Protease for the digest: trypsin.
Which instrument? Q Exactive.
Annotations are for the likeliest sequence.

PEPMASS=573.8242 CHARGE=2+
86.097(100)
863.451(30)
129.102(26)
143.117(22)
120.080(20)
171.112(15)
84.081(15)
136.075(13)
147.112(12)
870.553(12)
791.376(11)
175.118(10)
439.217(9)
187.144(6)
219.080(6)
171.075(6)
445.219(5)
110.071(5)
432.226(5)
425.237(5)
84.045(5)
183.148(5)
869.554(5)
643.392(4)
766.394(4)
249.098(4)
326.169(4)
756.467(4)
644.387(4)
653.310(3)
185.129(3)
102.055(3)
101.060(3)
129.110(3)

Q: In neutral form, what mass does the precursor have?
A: The expression (m/z − 1.00728) × 2 evaluates to 1145.634 Da.

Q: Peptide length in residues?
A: Peptide length = 10 residues.

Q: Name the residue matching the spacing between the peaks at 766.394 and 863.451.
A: Difference 97.057, in line with proline (P) (residue mass 97.053).

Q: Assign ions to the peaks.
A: 147.11 (y1), 439.22 (y3), 653.31 (y5), 766.39 (y6), 863.45 (y7), 432.23 (y7^2), 171.11 (b2), 129.10 (y1-H2O), 143.12 (a2), 326.17 (int PLD), 425.24 (int PLDV), 84.05 (imm E-H2O), 84.08 (imm K-NH3), 86.10 (imm L/I), 102.06 (imm E), 136.08 (imm Y)

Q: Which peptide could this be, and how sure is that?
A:
1. GIIPLDVYEK 99%

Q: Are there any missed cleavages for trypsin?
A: No site was missed.

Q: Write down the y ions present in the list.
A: y1, y3, y5, y6 and y7.

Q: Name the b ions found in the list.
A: b2.

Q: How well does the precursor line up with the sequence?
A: +0.5 ppm, based on a calculated m/z of 573.8239.